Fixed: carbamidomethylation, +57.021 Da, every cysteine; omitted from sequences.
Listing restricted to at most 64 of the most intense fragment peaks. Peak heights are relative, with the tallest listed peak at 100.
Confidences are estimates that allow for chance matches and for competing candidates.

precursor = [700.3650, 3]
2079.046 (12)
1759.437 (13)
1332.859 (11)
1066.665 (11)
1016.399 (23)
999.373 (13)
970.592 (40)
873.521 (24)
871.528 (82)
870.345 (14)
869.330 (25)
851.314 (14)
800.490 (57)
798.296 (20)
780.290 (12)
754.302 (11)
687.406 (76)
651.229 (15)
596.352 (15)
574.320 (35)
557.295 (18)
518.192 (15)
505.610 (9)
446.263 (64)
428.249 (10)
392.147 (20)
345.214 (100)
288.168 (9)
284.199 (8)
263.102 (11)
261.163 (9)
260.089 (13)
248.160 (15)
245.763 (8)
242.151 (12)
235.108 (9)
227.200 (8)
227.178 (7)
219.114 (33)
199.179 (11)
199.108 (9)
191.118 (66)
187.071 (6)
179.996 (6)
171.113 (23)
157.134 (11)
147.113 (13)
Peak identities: 147.11 (y1), 248.16 (y2), 345.21 (y3), 446.26 (y4), 574.32 (y5), 687.41 (y6), 800.49 (y7), 871.53 (y8), 970.59 (y9), 219.11 (b2), 754.30 (b7), 869.33 (b8), 1016.40 (b9), 428.25 (y4-H2O), 557.30 (y5-NH3), 1066.67 (y10-NH3), 851.31 (b8-H2O), 191.12 (a2), 171.11 (internal VA), 199.11 (internal TP), 199.18 (internal LL-CO), 227.18 (internal LL), 235.11 (internal FS), 242.15 (internal LQ), 260.09 (internal SGD), 263.10 (internal DF), 284.20 (internal LVA), 392.15 (internal DFE)
Peptide call: AFSGDFEDFLVALLQTPTK (confidence 0.99)
PTMs: none | Calculated mass: 2098.0623 Da | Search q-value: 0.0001 | Measured neutral mass: 2098.073 Da

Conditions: The peptides come from proteins digested with trypsin. Dissociation method: HCD.